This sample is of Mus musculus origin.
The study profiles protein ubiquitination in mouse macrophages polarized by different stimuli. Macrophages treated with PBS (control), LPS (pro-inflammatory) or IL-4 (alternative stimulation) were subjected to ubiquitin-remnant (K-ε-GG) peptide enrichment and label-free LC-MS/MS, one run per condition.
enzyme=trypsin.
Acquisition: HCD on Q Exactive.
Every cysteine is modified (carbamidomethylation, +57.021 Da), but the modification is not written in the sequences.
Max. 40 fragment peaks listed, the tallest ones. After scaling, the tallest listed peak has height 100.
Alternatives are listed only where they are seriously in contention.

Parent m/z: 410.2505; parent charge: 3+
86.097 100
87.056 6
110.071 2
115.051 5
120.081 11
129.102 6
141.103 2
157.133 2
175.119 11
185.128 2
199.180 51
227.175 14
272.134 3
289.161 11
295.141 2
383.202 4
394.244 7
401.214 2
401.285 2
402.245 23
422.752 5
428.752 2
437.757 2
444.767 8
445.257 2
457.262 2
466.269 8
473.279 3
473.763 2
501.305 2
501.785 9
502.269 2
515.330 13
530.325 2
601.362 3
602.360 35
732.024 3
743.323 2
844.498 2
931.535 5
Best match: LLASK[GG]SLLNR (99%)
Theoretical neutral mass: 1227.7299 Da
Share of listed intensity explained: 82%
Bonds covered: 8 of 9
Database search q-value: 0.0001
Taxon: Mus musculus
Order taken from the database: none
Ions assigned: y1 (175.119), y2 (289.161), y3 (402.245), y4 (515.330), y5 (602.360), y6 (844.498), y6(2+) (422.752), y7 (931.535), y7(2+) (466.269), y8(2+) (501.785), b2 (227.175), y2-NH3 (272.134), y7-H2O(2+) (457.262), a2 (199.180), int(LA-CO) (157.133), int(LA) (185.128), int(ASK[GG]-H2O) (383.202), int(ASK[GG]) (401.214), immonium L/I (86.097), immonium N (87.056)